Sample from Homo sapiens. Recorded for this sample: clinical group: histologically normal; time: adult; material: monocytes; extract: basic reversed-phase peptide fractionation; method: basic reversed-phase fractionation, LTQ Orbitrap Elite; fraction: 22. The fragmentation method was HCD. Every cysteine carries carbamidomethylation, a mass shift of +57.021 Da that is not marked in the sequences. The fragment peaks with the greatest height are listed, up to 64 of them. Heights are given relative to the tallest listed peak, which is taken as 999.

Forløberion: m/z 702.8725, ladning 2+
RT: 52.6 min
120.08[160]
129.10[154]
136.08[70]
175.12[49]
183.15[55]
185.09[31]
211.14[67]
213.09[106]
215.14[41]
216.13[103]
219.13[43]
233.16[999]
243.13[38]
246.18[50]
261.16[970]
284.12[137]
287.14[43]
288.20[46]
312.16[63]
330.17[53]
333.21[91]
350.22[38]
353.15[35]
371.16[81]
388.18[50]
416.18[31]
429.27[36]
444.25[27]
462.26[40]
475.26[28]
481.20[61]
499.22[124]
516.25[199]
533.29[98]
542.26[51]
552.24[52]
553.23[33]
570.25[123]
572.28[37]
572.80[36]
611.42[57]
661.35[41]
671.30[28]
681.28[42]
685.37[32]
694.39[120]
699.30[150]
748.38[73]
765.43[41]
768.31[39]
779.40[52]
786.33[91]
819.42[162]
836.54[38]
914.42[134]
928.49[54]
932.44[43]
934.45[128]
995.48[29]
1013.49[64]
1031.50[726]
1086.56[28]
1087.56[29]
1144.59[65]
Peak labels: [(233.16, "a_2+"), (261.16, "b_2+"), (1031.50, "y_10+"), (516.25, "y_10++"), (819.42, "y_8+"), (120.08, "immonium F"), (284.12, "int PN[Deamidated]A"), (934.45, "y_9+"), (499.22, "int PN[Deamidated]ASQ"), (570.25, "int PN[Deamidated]ASQA"), (213.09, "int PN[Deamidated]"), (216.13, "int SK"), (533.29, "y_5+"), (333.21, "y_3+"), (371.16, "int PN[Deamidated]AS"), (748.38, "y_7+"), (211.14, "int IP"), (1144.59, "y_11+"), (1013.49, "y_10-H2O+"), (183.15, "int IP-CO"), (246.18, "y_2+"), (287.14, "int ASQ"), (661.35, "y_6+"), (462.26, "y_4+"), (572.80, "y_11++"), (185.09, "int PN[Deamidated]-CO"), (416.18, "int SQAE"), (444.25, "y_4-H2O+")]
Shortlist:
1) FLIPN[Deamidated]ASQAESKV: 99%
PTMs: deamidation on N5 | Calculated mass: 1403.7296 Da | Share of listed intensity explained: 71% | Protein match: 14-3-3 protein zeta/delta (YWHAZ, P63104) | Residues: 104-116